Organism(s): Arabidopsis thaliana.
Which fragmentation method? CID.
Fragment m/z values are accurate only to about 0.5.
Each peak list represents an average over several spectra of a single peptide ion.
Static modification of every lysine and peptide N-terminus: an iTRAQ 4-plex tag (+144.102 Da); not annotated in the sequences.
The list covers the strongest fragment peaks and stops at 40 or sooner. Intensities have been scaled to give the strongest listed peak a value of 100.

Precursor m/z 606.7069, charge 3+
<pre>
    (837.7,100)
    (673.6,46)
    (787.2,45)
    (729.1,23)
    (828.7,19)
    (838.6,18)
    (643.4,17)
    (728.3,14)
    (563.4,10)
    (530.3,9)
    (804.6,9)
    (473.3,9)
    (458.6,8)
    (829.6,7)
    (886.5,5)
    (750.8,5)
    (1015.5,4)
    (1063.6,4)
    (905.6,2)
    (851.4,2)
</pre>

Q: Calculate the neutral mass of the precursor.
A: 1817.099 Da; that is (m/z − 1.00728) times 3.

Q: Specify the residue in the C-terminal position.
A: Lysine [K].

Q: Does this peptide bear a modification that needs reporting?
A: No, nothing to report.

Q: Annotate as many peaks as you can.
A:
- b_3, 473.3
- b_4, 530.3
- y_2, 563.4
- b_5, 643.4
- y_9^2+, 673.6
- y_11^2+, 787.2
- y_4, 804.6

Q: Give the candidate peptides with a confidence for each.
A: TVQGLIEELQKK
Est. probability: 99%

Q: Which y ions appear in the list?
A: y2, y4, y9 and y11.

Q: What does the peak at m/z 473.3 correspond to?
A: It is b_3 at m/z 473.3: the first 3 residues (TVQ), charge 1+.